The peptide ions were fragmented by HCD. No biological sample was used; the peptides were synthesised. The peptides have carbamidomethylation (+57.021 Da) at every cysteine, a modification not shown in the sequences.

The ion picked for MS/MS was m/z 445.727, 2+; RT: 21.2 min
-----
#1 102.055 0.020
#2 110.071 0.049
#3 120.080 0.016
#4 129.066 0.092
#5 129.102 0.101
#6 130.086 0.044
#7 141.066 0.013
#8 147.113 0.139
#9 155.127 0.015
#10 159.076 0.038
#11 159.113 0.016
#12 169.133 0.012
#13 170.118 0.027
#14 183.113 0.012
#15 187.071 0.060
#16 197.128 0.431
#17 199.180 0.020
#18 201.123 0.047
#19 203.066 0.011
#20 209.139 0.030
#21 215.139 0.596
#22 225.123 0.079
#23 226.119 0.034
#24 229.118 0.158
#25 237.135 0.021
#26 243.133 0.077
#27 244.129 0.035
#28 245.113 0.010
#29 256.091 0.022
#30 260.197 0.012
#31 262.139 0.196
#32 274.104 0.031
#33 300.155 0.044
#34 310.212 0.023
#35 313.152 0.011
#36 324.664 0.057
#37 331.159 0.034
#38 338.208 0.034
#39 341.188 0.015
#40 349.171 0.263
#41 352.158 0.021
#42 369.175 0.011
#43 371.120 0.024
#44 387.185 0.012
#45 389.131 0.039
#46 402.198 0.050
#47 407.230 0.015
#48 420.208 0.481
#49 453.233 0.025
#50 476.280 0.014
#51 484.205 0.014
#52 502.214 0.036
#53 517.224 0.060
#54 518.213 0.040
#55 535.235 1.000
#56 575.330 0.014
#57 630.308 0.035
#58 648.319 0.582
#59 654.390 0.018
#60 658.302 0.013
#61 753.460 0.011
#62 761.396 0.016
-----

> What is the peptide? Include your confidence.
EIIDASDK 0.99

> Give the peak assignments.
147.113 y(1) +K | 262.139 y(2) +D | 349.171 y(3) +S | 420.208 y(4) +A | 535.235 y(5) +D | 648.319 y(6) +I | 324.664 y(6)++ | 761.396 y(7) +I | 243.133 b(2) +EI | 129.102 y(1)-H2O | 130.086 y(1)-NH3 | 244.129 y(2)-H2O | 245.113 y(2)-NH3 | 331.159 y(3)-H2O | 402.198 y(4)-H2O | 517.224 y(5)-H2O | 518.213 y(5)-NH3 | 630.308 y(6)-H2O | 225.123 b(2)-H2O | 338.208 b(3)-H2O | 453.233 b(4)-H2O | 102.055 a(1) | 215.139 a(2) | 141.066 internal-AS-H2O | 159.076 internal-AS | 187.071 internal-DA | 201.123 internal-ID-CO | 203.066 internal-SD | 229.118 internal-ID | 256.091 internal-DAS-H2O | 274.104 internal-DAS | 300.155 internal-IDA | 387.185 internal-IDAS | 389.131 internal-DASD

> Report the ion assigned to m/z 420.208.
At m/z 420.208: y(4), corresponding to the last 4 residues (ASDK), charge 1+.

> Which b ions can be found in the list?
b2.

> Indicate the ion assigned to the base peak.
m/z: 535.235 | Ion: y(5) | Description: the last 5 residues (DASDK), charge 1+

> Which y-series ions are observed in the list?
y1, y2, y3, y4, y5, y6 and y7.